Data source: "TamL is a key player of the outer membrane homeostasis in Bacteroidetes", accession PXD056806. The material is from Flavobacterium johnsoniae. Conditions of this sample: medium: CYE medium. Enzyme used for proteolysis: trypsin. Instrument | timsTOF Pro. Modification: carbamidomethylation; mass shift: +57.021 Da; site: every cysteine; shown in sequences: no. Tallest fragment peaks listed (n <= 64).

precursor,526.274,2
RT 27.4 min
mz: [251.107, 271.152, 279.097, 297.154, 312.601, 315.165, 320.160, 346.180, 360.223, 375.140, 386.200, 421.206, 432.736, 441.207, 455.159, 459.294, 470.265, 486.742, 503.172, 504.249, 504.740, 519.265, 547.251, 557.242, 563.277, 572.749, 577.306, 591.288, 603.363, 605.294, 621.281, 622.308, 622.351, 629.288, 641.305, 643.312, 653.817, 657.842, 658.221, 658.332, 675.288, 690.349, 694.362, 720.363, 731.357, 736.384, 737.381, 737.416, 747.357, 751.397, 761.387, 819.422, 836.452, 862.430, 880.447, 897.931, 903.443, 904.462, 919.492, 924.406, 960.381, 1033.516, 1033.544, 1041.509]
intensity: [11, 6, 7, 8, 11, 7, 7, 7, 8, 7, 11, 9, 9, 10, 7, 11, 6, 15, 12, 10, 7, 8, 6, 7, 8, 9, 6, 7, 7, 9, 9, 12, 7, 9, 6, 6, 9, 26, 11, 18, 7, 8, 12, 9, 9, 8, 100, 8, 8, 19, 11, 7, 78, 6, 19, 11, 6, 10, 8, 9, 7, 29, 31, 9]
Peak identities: 360.223 is y3; 459.294 is y4; 622.351 is y5; 737.381 is y6; 836.452 is y7; 315.165 is b3; 720.363 is y6-NH3; 819.422 is y7-NH3; 919.492 is y8-H2O; 297.154 is b3-H2O; 675.288 is b6-NH3
Top candidate: NTVDYVNVK
Match confidence: 0.99
PTMs: none | Chemical formula: C46H74N12O16 | Monoisotopic mass: 1050.5346 Da | Matched intensity: 32% | Precursor neutral mass: 1050.533 Da